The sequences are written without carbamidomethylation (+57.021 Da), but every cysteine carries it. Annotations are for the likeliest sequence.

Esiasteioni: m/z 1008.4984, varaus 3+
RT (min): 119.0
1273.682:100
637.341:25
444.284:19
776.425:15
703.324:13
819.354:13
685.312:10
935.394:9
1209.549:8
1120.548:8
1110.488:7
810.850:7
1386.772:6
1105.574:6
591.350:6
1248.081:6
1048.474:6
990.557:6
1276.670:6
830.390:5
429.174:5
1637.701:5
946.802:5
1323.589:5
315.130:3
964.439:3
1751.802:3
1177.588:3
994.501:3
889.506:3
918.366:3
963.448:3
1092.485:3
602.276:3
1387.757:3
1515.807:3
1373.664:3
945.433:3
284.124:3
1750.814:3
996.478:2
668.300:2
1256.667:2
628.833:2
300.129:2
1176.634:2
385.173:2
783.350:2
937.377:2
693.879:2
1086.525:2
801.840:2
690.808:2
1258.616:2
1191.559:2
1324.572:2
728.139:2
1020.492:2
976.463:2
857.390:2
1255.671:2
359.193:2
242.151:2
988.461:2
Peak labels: 444.284 -> y4, 591.350 -> y5, 776.425 -> y7, 889.506 -> y8, 990.557 -> y9, 1105.574 -> y10, 1176.634 -> y11, 1273.682 -> y12, 637.341 -> y12^2, 1386.772 -> y13, 693.879 -> y13^2, 1515.807 -> y14, 359.193 -> b4, 602.276 -> b6, 703.324 -> b7, 963.448 -> b9, 1110.488 -> b10, 1209.549 -> b11, 1323.589 -> b12, 1637.701 -> b15, 1750.814 -> b16, 1255.671 -> y12-H2O, 1256.667 -> y12-NH3, 628.833 -> y12-NH3^2, 685.312 -> b7-H2O, 783.350 -> b8-NH3, 945.433 -> b9-H2O, 1092.485 -> b10-H2O, 1191.559 -> b11-H2O, 284.124 -> int(PAD), 300.129 -> int(NGQ), 315.130 -> int(GQE), 385.173 -> int(PADT), 429.174 -> int(NGQE)
Candidate: TVGTQDTPYM[Oxidation]VNGQEIPADTLGQFPSIK 99%
Modified residues: oxidation on M10; Chemical formula: C132H207N33O46S; Intensity explained: 71%; Backbone bonds with an ion: 17 of 27; Precursor neutral mass: 3022.473 Da

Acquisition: The biological material was derived from Homo sapiens. Sample details: material: glioblastoma cell line cells. The method of fragmentation was HCD.